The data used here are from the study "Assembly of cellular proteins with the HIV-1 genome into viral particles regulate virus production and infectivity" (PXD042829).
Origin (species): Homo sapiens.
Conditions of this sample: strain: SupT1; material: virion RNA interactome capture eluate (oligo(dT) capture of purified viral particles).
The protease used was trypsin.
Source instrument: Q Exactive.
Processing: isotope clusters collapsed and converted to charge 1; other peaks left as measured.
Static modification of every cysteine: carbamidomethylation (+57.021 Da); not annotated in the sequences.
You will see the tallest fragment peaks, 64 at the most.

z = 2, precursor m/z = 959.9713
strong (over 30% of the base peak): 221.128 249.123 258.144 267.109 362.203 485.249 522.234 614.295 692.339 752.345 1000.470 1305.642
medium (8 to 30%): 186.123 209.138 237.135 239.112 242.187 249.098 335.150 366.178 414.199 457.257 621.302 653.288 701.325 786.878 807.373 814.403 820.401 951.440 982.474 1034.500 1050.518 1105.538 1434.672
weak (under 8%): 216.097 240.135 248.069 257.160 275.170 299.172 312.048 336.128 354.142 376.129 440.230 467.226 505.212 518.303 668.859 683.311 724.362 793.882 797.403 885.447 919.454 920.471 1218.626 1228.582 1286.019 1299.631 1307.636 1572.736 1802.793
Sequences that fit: {"TFVHESLADVQAVCSQK": "high, 99%"}
Mods: only the fixed ones | Matched intensity: 81% | Bonds covered: 13 of 16 | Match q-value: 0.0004 | Organism: Bos taurus | Precursor neutral mass: 1917.928 Da | Residues whose order the peaks leave open: T1-F2, V3-H4, Q16-K17
Annotated peaks: 275.170 -> y2 | 362.203 -> y3 | 522.234 -> y4 | 621.302 -> y5 | 692.339 -> y6 | 820.401 -> y7 | 919.454 -> y8 | 1034.500 -> y9 | 1105.538 -> y10 | 1218.626 -> y11 | 1305.642 -> y12 | 1434.672 -> y13 | 249.123 -> b2 | 485.249 -> b4 | 614.295 -> b5 | 701.325 -> b6 | 814.403 -> b7 | 885.447 -> b8 | 1000.470 -> b9 | 257.160 -> y2-H2O | 258.144 -> y2-NH3 | 505.212 -> y4-NH3 | 683.311 -> b6-H2O | 982.474 -> b9-H2O | 221.128 -> a2 | 457.257 -> a4 | 951.440 -> precursor-NH3++ | 209.138 -> internal VH-CO | 216.097 -> internal SQ | 237.135 -> internal VH | 239.112 -> internal HE-CO | 248.069 -> internal CS | 249.098 -> internal HE-H2O | 267.109 -> internal HE | 299.172 -> internal VQA | 336.128 -> internal HES-H2O | 354.142 -> internal HES | 366.178 -> internal VHE | 376.129 -> internal CSQ | 414.199 -> internal ADVQ | 467.226 -> internal HESL